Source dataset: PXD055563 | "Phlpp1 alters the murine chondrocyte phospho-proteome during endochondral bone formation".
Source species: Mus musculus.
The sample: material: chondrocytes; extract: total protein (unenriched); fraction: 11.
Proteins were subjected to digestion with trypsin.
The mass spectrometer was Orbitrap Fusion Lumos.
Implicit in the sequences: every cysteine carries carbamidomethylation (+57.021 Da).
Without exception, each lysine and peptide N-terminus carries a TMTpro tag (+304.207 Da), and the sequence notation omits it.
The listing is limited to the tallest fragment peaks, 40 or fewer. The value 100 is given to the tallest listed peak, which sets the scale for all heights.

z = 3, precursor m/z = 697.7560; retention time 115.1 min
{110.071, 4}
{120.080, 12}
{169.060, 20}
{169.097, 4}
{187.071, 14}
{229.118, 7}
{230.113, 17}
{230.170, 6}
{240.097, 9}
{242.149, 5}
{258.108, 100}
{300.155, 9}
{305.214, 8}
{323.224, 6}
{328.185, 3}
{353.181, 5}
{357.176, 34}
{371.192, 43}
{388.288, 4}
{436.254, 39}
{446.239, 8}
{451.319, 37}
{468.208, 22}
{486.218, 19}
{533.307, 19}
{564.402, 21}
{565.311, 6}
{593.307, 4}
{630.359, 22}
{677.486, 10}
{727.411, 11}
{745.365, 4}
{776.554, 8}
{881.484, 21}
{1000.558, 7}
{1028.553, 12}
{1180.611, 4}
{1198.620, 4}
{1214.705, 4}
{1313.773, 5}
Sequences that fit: {"MPPPPGFSTVVLLK": "99%"}
PTMs: only the fixed ones | Precursor error: +0.1 ppm | Matched intensity: 41% | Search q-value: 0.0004 | Organism: Mus musculus | Precursor neutral mass: 2090.246 Da | Order not fixed by the main ion series: P5-G6, S8-V10
Annotated peaks: y1 = 451.32 | y2 = 564.40 | y3 = 677.49 | y4 = 776.55 | b1 = 436.25 | b2 = 533.31 | b3 = 630.36 | b4 = 727.41 | b6 = 881.48 | b7 = 1028.55 | b9-18 = 1198.62 | a7 = 1000.56 | internal-PPPPG = 446.24 | internal-PPPPGF = 593.31 | immonium F = 120.08 | whole tag = 305.21